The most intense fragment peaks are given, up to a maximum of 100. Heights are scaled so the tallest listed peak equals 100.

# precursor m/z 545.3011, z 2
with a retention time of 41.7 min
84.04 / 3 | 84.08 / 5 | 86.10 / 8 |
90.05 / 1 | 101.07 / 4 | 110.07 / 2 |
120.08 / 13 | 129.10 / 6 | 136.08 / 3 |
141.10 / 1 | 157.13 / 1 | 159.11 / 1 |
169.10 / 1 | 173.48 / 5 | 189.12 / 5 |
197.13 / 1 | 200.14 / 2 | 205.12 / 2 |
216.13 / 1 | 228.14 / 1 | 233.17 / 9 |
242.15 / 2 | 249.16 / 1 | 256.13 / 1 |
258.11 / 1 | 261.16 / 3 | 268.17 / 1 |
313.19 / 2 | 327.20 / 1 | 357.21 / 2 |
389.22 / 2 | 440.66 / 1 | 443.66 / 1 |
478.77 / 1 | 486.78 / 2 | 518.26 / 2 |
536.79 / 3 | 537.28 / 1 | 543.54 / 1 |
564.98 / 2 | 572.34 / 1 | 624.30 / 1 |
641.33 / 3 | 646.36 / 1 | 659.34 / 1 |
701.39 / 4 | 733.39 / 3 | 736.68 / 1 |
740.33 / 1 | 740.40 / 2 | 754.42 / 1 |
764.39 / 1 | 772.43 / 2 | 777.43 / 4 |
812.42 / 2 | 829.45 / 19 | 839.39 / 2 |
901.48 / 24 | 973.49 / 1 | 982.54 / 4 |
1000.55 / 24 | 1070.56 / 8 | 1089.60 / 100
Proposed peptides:
1. FLQEKSPAVA (99%)
Calculated monoisotopic mass: 1088.5866 Da
Mass error: +1.0 ppm
Matched intensity: 79%
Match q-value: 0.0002
Source protein: Ubiquitin-associated protein 2-like (UBAP2L, Q14157)
Residues: 434-443
Taxon: Homo sapiens
Neutral mass: 1088.588 Da
Order taken from the database: F1-L2, P7-A8
Peak identities: 1089.60 -> precursor; 901.48 -> b8; 1000.55 -> b9; 829.45 -> y8; 120.08 -> imm F; 233.17 -> a2; 86.10 -> imm L/I; 84.08 -> imm K-NH3; 189.12 -> y2; 101.07 -> imm Q; 982.54 -> b9-H2O; 701.39 -> y7; 261.16 -> b2; 733.39 -> b6; 536.79 -> precursor-NH3^2+; 84.04 -> imm E-H2O; 357.21 -> y4; 518.26 -> b4; 812.42 -> y8-NH3; 242.15 -> y3-H2O; 389.22 -> b3; 313.19 -> int KSP; 256.13 -> int SPA; 169.10 -> int PA; 141.10 -> int PA-CO; 572.34 -> y6; 646.36 -> b5; 258.11 -> int QE; 90.05 -> y1; 268.17 -> int PAV; 216.13 -> int KS

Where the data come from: The sample comes from Homo sapiens. Experimental condition: run type: fraction series; strain: SK-N-MC expressing HLA-A*02:01; material: cells; health: Ewing sarcoma; treatment: untreated; extract: HLA class I peptides (bb7.2 immunoprecipitation); fraction: 4. There was no protease digestion in this experiment. Data were collected on Orbitrap Fusion.